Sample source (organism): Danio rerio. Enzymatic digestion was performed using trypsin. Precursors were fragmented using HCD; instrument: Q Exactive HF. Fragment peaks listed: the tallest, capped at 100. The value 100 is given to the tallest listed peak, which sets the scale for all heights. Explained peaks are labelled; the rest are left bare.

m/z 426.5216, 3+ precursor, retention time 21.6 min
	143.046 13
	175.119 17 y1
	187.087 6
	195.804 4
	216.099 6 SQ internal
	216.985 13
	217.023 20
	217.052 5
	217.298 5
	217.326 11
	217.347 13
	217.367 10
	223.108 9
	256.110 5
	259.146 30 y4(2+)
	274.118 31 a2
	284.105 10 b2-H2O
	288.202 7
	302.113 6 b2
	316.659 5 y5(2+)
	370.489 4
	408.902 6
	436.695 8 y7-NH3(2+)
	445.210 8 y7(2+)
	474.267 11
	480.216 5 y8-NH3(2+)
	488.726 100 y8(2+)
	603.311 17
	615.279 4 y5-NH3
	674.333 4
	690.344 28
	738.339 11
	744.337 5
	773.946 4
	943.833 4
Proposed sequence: DWSQEDARDR (high)
Error: -0.2 ppm; Backbone bonds with an ion: 5 of 9; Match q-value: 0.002; Protein: Succinate--CoA ligase [ADP-forming] subunit beta, mitochondrial (sucla2, Q6PBI0); Protein positions: 296-305; Taxon: Danio rerio; Residues whose order the peaks leave open: D1-W2, Q4-E5, A7-D9